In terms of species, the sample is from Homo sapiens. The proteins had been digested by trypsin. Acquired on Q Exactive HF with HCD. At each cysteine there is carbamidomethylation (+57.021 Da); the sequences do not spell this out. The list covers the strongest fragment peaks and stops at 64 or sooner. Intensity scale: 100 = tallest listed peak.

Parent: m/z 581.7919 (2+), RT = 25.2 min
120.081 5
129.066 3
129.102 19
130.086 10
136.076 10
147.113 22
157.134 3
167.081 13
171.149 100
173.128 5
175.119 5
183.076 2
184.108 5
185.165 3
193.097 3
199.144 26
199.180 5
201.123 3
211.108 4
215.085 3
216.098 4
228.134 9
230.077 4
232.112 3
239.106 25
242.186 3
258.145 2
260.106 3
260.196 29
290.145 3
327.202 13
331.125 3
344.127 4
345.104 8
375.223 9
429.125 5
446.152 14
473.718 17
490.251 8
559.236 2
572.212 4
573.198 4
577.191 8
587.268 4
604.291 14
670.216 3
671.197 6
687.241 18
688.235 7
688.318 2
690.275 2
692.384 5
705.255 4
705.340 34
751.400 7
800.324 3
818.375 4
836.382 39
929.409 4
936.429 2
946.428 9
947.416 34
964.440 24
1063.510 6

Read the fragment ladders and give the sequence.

Given a precursor m/z of 581.7919 and a charge of 2+, the neutral mass equals 1161.569 Da.

Starting from water plus a proton (19.018), the y series reads from the C-terminus:
y1 147.113: +128.095 = K
y2 260.196: +113.083 = L/I
y3 375.223: +115.027 = D
y4 490.251: +115.028 = D
y5 604.291: +114.040 = N
y6 705.340: +101.049 = T
y7 836.382: +131.042 = M
y8 964.440: +128.058 = Q
y9 1063.510: +99.070 = V
Step from the last y ion to MH+: 99.07 = V

b ions, from the N-terminus, starting at a proton (1.007):
b2 199.144: +198.137 = a mass that would fit V + V
b3 327.202: +128.058 = Q

matched_peptide = VVQMTNDDIK; calculated_mass = 1161.570 Da. These steps cannot tell L from I.

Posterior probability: 0.99
Peak labels: 129.102 = y1-H2O+; 130.086 = y1-NH3+; 147.113 = y1+; 171.149 = a2+; 199.144 = b2+; 216.098 = TN internal; 228.134 = VQ internal; 230.077 = ND internal; 232.112 = QM-CO internal; 242.186 = y2-H2O+; 260.106 = QM internal; 260.196 = y2+; 327.202 = b3+; 331.125 = TND internal; 345.104 = NDD internal; 375.223 = y3+; 446.152 = TNDD internal; 473.718 = y8-H2O++; 490.251 = y4+; 587.268 = y5-NH3+; 604.291 = y5+; 688.318 = y6-NH3+; 705.340 = y6+; 818.375 = y7-H2O+; 836.382 = y7+; 946.428 = y8-H2O+; 947.416 = y8-NH3+; 964.440 = y8+; 1063.510 = y9+